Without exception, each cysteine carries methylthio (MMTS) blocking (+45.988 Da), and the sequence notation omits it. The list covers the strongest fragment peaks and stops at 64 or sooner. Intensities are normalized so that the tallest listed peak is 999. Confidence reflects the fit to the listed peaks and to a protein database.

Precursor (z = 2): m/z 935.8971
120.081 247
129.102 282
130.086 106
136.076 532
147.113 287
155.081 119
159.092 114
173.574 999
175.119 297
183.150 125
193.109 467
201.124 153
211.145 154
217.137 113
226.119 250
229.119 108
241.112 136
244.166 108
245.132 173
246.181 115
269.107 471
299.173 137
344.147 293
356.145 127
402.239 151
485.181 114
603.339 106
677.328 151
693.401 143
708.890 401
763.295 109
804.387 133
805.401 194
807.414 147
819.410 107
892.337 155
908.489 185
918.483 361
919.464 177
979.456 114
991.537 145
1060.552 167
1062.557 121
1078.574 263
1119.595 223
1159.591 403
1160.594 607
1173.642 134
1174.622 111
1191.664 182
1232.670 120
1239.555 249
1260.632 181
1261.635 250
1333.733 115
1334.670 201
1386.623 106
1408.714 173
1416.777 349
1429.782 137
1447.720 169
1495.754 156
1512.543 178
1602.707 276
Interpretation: HMSEFMECNLDELVK
Assignment confidence: secure
Modified residues: only the fixed ones; Elemental formula: C78H123N19O26S4; Matched intensity: 23%; Protein: Proteasome subunit alpha type-1 (Psma1, Q9R1P4); Organism: Mus musculus
Interpreted peaks: 269.107 is b2, 147.113 is y1, 129.102 is y1-H2O, 1602.707 is y13, 1239.555 is y10, 120.081 is imm F, 1512.543 is b12, 892.337 is b7, 241.112 is a2, 356.145 is b3, 246.181 is y2, 979.456 is y8, 485.181 is b4, 763.295 is b6, 1386.623 is y11, 130.086 is y1-NH3, 603.339 is y5

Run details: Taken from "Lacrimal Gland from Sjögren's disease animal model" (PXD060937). The sample originates from Mus musculus. Experimental condition: material: lacrimal gland; strain: NOR/LtJ (NOD-derived); health: Sjögren's disease model (dry eye); time: 38 weeks of age; extract: urea lysate, S-Trap tryptic digest. The enzyme used for digestion was trypsin. Mass spectrometer Orbitrap Fusion ETD, fragmentation HCD.